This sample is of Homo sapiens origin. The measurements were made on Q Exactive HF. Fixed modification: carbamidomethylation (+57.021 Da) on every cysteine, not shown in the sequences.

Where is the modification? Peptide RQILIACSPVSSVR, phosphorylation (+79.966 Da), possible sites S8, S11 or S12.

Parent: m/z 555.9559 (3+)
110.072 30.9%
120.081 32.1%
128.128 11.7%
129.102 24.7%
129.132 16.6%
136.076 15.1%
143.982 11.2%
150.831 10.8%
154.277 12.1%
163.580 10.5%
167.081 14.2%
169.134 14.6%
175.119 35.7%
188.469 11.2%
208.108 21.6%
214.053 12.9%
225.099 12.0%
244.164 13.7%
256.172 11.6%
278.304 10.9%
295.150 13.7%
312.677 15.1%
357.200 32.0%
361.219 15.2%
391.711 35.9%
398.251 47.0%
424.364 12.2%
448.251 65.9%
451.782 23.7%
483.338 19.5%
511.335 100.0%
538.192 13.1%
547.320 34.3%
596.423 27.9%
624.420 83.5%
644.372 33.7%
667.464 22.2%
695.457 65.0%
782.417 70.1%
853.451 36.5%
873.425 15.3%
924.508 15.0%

Site assignment: S8 (RQILIACS(ph)PVSSVR). Putting the modification on S8 matches y4 at 448.251, y5 at 547.320 and y6 at 644.372; putting it on S11 does not. Compatible with y4 at 448.251, y5 at 547.320 and y6 at 644.372: S8. Not compatible: S12.

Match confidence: very high, 99%
Assignments: 175.12 (y1), 361.22 (y3), 448.25 (y4), 547.32 (y5), 644.37 (y6), 398.25 (b3), 511.34 (b4), 256.17 (b4++), 624.42 (b5), 695.46 (b6), 357.20 (y7-H3PO4++), 873.43 (y8-H3PO4), 924.51 (b8-H3PO4), 483.34 (a4), 596.42 (a5), 667.46 (a6)